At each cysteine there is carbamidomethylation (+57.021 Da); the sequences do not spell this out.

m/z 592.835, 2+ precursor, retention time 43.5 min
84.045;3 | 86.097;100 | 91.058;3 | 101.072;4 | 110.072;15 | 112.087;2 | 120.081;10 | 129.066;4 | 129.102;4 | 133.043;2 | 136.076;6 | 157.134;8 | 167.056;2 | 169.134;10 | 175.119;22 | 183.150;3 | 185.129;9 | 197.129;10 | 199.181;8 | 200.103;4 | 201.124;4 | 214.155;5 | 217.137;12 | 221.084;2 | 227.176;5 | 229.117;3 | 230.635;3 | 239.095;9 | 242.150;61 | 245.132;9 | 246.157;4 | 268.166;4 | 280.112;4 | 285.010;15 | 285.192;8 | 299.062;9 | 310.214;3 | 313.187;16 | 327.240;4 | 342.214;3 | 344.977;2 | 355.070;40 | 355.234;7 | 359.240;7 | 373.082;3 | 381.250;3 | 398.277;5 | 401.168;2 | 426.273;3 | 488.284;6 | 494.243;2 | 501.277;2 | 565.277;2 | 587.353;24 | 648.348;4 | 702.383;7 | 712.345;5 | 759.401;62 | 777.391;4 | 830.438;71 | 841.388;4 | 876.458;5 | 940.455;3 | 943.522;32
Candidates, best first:
- GAILAGDVEIAR 0.99
Matched intensity: 66%
Cleavages seen: 10 of 11
Protein: Penicillin-binding protein PbpA (FRAAL6753, Q0RB12)
Residues: 49-60
Organism: Frankia alni
Precursor neutral mass: 1183.655 Da
Fragment matches: 86.10 is imm L/I, 830.44 is y8, 759.40 is y7, 242.15 is b3, 943.52 is y9, 587.35 is y5, 175.12 is y1, 185.13 is int AI, 199.18 is int IL-CO, 157.13 is int AI-CO, 359.24 is y3, 355.23 is b4, 702.38 is y6, 488.28 is y4, 227.18 is int IL, 398.28 is a5, 214.16 is a3, 201.12 is int VE-CO, 246.16 is y2, 101.07 is a2, 327.24 is a4, 129.07 is b2, 229.12 is int VE, 426.27 is b5, 342.21 is y3-NH3, 84.05 is imm E-H2O, 112.09 is imm R-NH3, 401.17 is int GDVE

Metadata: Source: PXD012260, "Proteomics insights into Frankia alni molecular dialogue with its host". The biological material was derived from Frankia alni ACN14a. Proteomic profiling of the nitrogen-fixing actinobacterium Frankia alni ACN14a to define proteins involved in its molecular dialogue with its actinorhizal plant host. Proteins were subjected to digestion with trypsin. The spectra were recorded on Q Exactive.